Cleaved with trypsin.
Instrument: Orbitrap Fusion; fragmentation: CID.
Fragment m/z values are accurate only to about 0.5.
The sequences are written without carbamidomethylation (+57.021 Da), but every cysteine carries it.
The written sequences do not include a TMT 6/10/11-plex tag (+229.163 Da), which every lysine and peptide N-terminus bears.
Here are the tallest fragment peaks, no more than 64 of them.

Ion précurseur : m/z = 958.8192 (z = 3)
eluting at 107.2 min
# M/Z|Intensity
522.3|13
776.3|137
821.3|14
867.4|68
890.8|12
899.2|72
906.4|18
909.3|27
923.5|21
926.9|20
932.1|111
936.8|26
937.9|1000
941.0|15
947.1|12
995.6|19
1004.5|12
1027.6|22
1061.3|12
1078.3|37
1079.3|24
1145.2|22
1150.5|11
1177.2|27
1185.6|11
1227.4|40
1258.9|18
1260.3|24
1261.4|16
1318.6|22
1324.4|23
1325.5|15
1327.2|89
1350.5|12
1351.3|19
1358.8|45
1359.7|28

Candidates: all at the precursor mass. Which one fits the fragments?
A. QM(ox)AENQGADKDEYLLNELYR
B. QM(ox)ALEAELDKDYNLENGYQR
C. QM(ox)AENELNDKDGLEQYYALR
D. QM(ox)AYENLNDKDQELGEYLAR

Which one? D, QM(ox)AYENLNDKDQELGEYLAR. Counting the matched b and y ions gives 7 for A, 4 for B, 8 for C and 15 for D.

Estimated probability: 99%
Fragment ions: [(776.3, "y(11)^2"), (899.2, "b(11)^2"), (1027.6, "b(13)^2"), (937.9, "y(14)-H2O^2")]